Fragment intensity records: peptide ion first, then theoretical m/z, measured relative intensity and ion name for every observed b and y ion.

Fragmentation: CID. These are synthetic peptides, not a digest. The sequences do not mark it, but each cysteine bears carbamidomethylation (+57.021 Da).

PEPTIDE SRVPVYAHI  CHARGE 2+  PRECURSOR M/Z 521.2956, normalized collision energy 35
- (244.140,252) b_2
- (252.134,53) y_4^2
- (269.161,1069) y_2
- (270.169,103) b_5^2
- (301.668,105) y_5^2
- (340.198,350) y_3
- (343.209,279) b_3
- (350.195,247) y_6^2
- (351.700,30) b_6^2
- (387.219,484) b_7^2
- (399.729,166) y_7^2
- (440.262,213) b_4
- (455.748,10000) b_8^2
- (477.780,3506) y_8^2
- (503.261,3108) y_4
- (539.330,412) b_5
- (602.330,60) y_5
- (699.382,340) y_6
- (702.393,771) b_6
- (773.430,3955) b_7
- (798.451,423) y_7
- (910.489,709) b_8

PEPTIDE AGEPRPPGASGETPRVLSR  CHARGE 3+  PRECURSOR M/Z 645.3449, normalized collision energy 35
- (188.121,38) y_3^2
- (256.135,145) b_5^2
- (258.108,620) b_3
- (262.151,244) y_2
- (353.188,428) b_7^2
- (355.161,658) b_4
- (364.232,707) y_6^2
- (375.235,648) y_3
- (414.756,7213) y_7^2
- (417.217,641) b_9^2
- (474.303,1329) y_4
- (479.277,277) y_8^2
- (489.244,542) b_11^2
- (507.788,369) y_9^2
- (511.262,1832) b_5
- (551.304,463) y_10^2
- (553.765,6059) b_12^2
- (604.289,1555) b_13^2
- (608.315,2300) b_6
- (615.333,4498) y_12^2
- (652.815,407) b_14^2
- (663.860,689) y_13^2
- (712.386,10000) y_14^2
- (727.457,807) y_6
- (730.866,1695) b_15^2
- (762.389,1177) b_8
- (780.400,636) b_16^2
- (790.437,605) y_15^2
- (828.505,699) y_7
- (833.426,1261) b_9
- (836.942,1871) b_17^2
- (880.458,3020) b_18^2
- (903.484,687) y_17^2
- (931.995,538) y_18^2
- (957.548,67) y_8
- (977.480,490) b_11
- (1014.569,119) y_9
- (1101.601,98) y_10
- (1106.522,3057) b_12
- (1207.570,211) b_13

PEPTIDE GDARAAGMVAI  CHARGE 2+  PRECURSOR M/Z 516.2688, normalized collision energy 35
- (173.056,60) b_2
- (203.139,1322) y_2
- (236.119,7) b_5^2
- (244.093,217) b_3
- (300.148,395) b_7^2
- (302.207,665) y_3
- (365.669,56) b_8^2
- (394.726,114) y_8^2
- (400.194,165) b_4
- (415.203,1841) b_9^2
- (430.245,196) y_9^2
- (433.248,230) y_4
- (450.721,10000) b_10^2
- (471.231,470) b_5
- (487.758,419) y_10^2
- (490.269,359) y_5
- (542.268,462) b_6
- (561.307,84) y_6
- (599.290,165) b_7
- (632.344,63) y_7
- (730.330,1484) b_8
- (788.445,189) y_8
- (829.398,3357) b_9
- (859.482,23) y_9
- (900.436,1556) b_10

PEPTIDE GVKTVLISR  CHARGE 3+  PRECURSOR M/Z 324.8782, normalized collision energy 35
- (143.100,33) b_3^2
- (157.097,418) b_2
- (175.119,345) y_1
- (188.121,2578) y_3^2
- (193.624,24) b_4^2
- (243.158,278) b_5^2
- (244.663,2910) y_4^2
- (262.151,5000) y_2
- (294.197,57) y_5^2
- (299.700,8589) b_6^2
- (356.242,1907) b_7^2
- (375.235,10000) y_3
- (386.240,192) b_4
- (399.758,530) b_8^2
- (408.769,2377) y_7^2
- (458.303,33) y_8^2
- (485.308,3394) b_5
- (488.319,588) y_4
- (587.388,26) y_5
- (598.392,2952) b_6
- (711.476,3) b_7

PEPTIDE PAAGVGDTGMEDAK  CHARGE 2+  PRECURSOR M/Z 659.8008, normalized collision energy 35
- (218.150,559) y_2
- (240.134,1095) b_3
- (297.156,1102) b_4
- (333.177,372) y_3
- (376.168,144) y_7^2
- (396.224,3000) b_5
- (453.246,572) b_6
- (462.192,381) y_9^2
- (462.219,381) y_4
- (511.727,501) y_10^2
- (540.237,108) y_11^2
- (568.273,1613) b_7
- (575.756,1107) y_12^2
- (593.260,824) y_5
- (611.274,488) y_13^2
- (669.320,24) b_8
- (726.342,263) b_9
- (751.329,2273) y_7
- (857.382,366) b_10
- (866.356,1246) y_8
- (923.378,10000) y_9
- (986.425,524) b_11
- (1022.446,1321) y_10
- (1079.467,2393) y_11
- (1101.452,2179) b_12
- (1150.505,2932) y_12
- (1172.489,515) b_13
- (1221.542,762) y_13